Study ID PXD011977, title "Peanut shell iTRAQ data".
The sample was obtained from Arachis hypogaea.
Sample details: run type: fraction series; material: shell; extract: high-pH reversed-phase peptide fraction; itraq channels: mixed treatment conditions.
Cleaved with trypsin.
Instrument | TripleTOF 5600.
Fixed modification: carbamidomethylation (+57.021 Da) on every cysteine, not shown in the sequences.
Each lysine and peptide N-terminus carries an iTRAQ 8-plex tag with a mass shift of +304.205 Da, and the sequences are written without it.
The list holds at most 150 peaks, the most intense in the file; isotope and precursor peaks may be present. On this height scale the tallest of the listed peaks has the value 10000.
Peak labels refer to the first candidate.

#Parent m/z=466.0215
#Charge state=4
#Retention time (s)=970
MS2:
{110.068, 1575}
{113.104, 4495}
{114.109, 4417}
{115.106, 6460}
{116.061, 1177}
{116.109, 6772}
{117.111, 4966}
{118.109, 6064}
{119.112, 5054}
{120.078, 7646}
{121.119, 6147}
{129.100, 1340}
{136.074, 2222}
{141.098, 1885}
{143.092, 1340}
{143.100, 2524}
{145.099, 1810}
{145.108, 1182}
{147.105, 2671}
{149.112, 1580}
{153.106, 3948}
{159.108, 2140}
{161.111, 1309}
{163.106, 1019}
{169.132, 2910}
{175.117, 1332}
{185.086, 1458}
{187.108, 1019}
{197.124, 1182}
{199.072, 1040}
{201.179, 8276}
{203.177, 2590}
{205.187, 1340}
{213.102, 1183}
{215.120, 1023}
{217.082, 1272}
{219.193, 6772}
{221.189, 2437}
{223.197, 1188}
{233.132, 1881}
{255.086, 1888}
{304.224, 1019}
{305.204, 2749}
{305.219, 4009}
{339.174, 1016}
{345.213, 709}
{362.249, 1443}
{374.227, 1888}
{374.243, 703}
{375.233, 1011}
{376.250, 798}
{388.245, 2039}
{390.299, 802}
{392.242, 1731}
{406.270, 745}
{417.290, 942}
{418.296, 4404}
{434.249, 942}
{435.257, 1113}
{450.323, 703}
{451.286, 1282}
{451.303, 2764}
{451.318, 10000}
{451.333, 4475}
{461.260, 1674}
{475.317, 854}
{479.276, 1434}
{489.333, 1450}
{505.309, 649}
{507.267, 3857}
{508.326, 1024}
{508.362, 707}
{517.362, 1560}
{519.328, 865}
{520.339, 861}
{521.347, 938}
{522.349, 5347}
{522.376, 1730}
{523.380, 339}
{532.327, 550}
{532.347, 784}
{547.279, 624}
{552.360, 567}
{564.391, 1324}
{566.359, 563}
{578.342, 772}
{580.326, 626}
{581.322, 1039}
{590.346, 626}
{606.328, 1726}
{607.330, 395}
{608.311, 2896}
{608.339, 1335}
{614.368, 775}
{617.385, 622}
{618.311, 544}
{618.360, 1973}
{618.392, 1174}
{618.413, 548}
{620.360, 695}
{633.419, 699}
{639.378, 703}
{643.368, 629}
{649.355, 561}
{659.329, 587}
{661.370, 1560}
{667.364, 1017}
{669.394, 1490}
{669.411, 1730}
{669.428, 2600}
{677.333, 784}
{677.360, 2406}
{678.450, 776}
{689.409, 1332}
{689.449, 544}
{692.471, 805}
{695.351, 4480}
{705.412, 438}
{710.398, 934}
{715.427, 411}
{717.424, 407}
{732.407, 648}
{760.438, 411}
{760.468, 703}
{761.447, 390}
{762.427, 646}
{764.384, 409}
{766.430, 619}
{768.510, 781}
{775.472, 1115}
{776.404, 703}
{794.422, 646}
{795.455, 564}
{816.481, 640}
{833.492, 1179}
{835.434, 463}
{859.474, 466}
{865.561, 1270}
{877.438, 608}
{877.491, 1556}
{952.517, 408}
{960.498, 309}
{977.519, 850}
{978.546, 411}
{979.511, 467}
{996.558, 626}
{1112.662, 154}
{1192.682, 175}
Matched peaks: 451.318 y1, 522.349 y2, 669.428 y3, 865.561 y5, 392.242 b1, 479.276 b2, 608.311 b3, 695.351 b4, 794.422 b5, 618.360 y9-H2O²⁺, 461.260 b2-H2O, 677.333 b4-H2O, 776.404 b5-H2O, 451.286 a2, 580.326 a3, 113.104 tag reporter, 114.109 tag reporter, 115.106 tag reporter, 116.109 tag reporter, 117.111 tag reporter, 118.109 tag reporter, 119.112 tag reporter, 121.119 tag reporter
Sequences that fit: {"SSESVTTPVFAK": "99%"}
Modifications: only the fixed ones
Molecular formula: C69[13C]14H137N19[15N]2O26
Cleavages seen: 9 of 11
From protein: Peptidase A1 domain-containing protein (Ahy_B06g083475, A0A444YPT7)
Taxon: Arachis hypogaea
Precursor neutral mass: 1860.057 Da
Order taken from the database: P8-V9